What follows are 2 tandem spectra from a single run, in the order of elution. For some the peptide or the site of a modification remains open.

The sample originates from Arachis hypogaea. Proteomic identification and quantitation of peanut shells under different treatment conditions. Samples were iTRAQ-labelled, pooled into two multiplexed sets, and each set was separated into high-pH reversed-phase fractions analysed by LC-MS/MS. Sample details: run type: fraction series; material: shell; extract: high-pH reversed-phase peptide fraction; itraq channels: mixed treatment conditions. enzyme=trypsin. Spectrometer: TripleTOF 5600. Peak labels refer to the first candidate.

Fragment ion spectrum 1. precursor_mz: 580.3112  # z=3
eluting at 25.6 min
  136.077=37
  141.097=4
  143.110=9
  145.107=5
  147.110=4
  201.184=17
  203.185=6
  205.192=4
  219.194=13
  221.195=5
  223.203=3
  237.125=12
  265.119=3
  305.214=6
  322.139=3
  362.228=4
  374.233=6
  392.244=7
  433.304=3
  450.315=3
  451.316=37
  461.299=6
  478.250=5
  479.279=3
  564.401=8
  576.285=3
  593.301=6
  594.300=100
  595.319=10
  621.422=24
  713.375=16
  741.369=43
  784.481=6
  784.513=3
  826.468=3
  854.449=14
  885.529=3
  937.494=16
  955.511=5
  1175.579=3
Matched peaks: nothing assigned
Sequences that fit: no reliable match

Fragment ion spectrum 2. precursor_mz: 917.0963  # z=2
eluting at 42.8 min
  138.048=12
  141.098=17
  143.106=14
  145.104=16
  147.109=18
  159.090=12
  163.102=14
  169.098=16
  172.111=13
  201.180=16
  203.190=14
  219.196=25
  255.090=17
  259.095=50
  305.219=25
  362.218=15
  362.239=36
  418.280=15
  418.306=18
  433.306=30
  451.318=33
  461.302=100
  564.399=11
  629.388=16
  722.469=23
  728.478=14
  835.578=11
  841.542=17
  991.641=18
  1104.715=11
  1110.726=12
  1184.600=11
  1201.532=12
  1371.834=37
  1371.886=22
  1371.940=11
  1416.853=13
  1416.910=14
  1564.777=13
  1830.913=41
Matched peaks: b1 362.239, a2 433.306, y1 451.318, b2 461.302, y2 564.399, b4 629.388, y4 722.469, b6 841.542, y7 991.641, y8 1104.715, b9 1110.726, y11 1371.886
Sequences that fit: {"[iTRAQ8plex]-GVPAVIGVLGTIK[iTRAQ8plex] via the M+1 peak": "confident"}